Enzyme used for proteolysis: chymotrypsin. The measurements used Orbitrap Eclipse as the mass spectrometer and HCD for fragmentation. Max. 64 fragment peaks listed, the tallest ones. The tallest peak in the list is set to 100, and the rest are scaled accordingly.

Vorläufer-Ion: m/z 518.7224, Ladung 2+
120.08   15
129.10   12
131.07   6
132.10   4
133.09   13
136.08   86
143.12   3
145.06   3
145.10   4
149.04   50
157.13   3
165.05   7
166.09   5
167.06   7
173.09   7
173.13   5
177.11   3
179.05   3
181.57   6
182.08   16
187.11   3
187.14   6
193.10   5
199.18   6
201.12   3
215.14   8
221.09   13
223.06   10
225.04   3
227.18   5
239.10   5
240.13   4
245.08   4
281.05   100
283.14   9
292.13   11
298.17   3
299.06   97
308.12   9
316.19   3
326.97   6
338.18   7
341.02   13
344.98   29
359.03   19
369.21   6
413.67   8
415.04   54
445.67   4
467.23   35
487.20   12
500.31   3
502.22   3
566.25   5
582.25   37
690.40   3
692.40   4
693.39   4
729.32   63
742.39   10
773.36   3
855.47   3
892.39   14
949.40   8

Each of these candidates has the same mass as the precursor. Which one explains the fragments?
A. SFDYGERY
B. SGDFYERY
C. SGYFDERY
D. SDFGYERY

C. In terms of matched b and y ions, the counts are 4 for A, 6 for B, 9 for C and 4 for D.

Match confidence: 99%
Ion assignments: [(120.08, "immonium F"), (136.08, "immonium Y"), (145.06, "b2"), (182.08, "y1"), (308.12, "b3"), (338.18, "y2"), (467.23, "y3"), (582.25, "y4"), (729.32, "y5"), (892.39, "y6"), (949.40, "y7")]